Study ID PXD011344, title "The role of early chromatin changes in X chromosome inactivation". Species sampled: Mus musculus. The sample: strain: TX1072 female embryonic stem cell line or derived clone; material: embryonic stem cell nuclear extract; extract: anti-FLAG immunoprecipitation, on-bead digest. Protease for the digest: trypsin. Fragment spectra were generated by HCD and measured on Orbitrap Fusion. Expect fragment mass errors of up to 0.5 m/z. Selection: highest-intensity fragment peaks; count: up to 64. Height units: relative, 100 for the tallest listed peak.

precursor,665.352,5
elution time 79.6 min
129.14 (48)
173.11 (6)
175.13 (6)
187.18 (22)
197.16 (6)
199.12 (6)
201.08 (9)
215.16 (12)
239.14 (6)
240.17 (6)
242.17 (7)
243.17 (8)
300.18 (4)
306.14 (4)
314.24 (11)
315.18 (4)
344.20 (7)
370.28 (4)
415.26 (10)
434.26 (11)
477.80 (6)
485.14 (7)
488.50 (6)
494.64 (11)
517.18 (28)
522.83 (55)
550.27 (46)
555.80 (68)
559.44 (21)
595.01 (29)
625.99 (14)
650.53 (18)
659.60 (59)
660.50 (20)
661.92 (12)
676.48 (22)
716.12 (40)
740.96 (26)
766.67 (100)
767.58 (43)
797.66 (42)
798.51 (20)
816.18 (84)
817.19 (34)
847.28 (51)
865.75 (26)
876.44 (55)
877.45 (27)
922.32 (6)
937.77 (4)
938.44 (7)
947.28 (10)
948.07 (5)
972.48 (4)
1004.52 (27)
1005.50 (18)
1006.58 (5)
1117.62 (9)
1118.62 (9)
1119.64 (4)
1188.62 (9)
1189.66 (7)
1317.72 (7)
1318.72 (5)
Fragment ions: y13 2+ (766.67); y14 2+ (816.18); y11 2+ (659.60); y7 (876.44); b14 2+ (847.28); b2 2+ (129.14); b13 2+ (797.66); y12 2+ (716.12); y10 2+ (595.01); y7 isotope (877.45); y8 (1004.52); b12 2+ (740.96); y15 2+ or y22 3+ (865.75); y5 (676.48); y8 isotope (1005.50); precursor-H2O 5+ (661.92); y3 (434.26); b16 2+ (947.28); y9 (1117.62); y10 (1188.62); y10 isotope (1189.66); y11 (1317.72); y16 2+ (922.32); b2-H2O (239.14); y1 (175.13); y11 isotope (1318.72); y2 (306.14); b3 (370.28)
Candidate sequences:
1) KQLEETQHDKDQLVVTIEALKAELEQMR, very strong, 99%
Mods: none | Monoisotopic mass: 3321.7239 Da | Intensity explained: 58% | Bonds covered: 16 of 27 | Source protein: Liprin-alpha 1 (Ppfia1, B8QI33) | Residues: 512-539 | Precursor neutral mass: 3321.724 Da | Order taken from the database: K1-Q2, E4-Q12, A22-E23, L24-E25